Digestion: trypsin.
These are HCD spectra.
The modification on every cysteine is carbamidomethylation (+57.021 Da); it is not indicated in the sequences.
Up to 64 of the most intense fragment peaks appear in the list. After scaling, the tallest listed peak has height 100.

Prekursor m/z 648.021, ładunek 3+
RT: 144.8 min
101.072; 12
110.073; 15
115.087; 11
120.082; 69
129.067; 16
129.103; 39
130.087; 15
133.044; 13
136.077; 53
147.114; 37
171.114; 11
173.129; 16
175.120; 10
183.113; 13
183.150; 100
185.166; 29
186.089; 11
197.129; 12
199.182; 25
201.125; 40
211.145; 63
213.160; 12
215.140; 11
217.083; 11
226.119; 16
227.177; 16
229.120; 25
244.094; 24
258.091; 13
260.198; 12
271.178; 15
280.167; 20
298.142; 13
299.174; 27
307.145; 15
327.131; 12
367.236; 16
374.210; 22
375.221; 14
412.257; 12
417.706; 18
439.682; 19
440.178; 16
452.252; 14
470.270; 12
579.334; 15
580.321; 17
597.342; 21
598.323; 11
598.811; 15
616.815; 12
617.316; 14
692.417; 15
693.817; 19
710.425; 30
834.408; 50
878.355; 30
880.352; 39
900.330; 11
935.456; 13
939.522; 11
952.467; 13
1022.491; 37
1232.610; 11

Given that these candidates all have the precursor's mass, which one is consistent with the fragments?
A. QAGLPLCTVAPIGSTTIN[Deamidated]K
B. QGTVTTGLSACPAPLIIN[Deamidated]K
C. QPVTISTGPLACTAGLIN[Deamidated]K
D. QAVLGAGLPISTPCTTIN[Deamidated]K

Answer D: QAVLGAGLPISTPCTTIN[Deamidated]K.

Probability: 99%
Ion assignments:
- 101.072: a1
- 129.103: y1-H2O
- 130.087: y1-NH3
- 133.044: immonium C(cam)
- 147.114: y1
- 186.089: internal GAG
- 271.178: a3
- 299.174: b3
- 375.221: y3
- 412.257: b4
- 417.706: y7²⁺
- 452.252: b5-NH3
- 579.334: b7-H2O
- 580.321: b7-NH3
- 597.342: b7
- 616.815: y11²⁺
- 617.316: y11²⁺+i
- 692.417: b8-H2O
- 710.425: b8
- 834.408: y7
- 935.456: y8
- 1022.491: y9
- 1232.610: y11